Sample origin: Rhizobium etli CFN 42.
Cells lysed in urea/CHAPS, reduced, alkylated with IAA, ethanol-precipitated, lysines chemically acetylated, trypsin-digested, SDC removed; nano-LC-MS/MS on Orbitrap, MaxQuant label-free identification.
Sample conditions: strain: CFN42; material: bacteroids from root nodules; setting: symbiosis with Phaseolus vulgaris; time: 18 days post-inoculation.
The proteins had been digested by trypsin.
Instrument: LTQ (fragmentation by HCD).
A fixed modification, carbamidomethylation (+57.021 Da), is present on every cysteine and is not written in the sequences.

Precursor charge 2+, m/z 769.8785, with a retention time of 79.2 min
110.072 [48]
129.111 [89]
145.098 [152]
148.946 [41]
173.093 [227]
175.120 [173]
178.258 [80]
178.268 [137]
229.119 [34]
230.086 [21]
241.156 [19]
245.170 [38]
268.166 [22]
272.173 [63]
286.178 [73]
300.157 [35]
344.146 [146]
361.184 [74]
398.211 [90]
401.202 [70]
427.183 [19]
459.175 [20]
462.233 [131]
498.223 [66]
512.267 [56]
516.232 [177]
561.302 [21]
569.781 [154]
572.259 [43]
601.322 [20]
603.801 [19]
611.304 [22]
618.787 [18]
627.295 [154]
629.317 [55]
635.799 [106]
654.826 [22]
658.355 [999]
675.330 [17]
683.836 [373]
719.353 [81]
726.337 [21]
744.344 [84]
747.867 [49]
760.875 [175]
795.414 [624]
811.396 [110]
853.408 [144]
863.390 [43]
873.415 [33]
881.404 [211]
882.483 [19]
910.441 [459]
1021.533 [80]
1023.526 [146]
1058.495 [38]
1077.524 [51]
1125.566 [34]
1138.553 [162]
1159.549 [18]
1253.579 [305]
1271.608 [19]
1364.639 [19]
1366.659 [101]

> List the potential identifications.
{"TALDDIDHPVTGER": "99%"}

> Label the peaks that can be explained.
m/z 110.072: immonium H
m/z 145.098: a2
m/z 173.093: b2
m/z 175.120: y1
m/z 229.119: internal LD
m/z 268.166: b3-H2O
m/z 286.178: b3
m/z 300.157: internal ALD
m/z 344.146: internal LDD
m/z 361.184: y3
m/z 398.211: y7(2+)
m/z 401.202: b4
m/z 459.175: internal DDID
m/z 462.233: y4
m/z 498.223: b5-H2O
m/z 512.267: y9(2+)
m/z 516.232: b5
m/z 561.302: y5
m/z 569.781: y10(2+)
m/z 601.322: a6
m/z 611.304: b6-H2O
m/z 627.295: y11(2+)
m/z 629.317: b6
m/z 658.355: y6
m/z 683.836: y12(2+)
m/z 719.353: y13(2+)
m/z 726.337: b7-H2O
m/z 744.344: b7
m/z 760.875: precursor-H2O(2+)
m/z 795.414: y7
m/z 853.408: a8
m/z 863.390: b8-H2O
m/z 881.404: b8
m/z 910.441: y8
m/z 1023.526: y9
m/z 1077.524: b10
m/z 1138.553: y10
m/z 1253.579: y11
m/z 1364.639: b13
m/z 1366.659: y12

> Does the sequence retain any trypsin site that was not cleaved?
No, none.

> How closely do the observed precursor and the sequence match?
The error is +3.4 ppm, given a calculated m/z of 769.8759.

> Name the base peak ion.
That peak, m/z 658.355, is y6: the last 6 residues (PVTGER), charge 1+.

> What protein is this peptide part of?
DNA-directed RNA polymerase subunit beta' (rpoC, Q2K9M3), residues 840 to 853.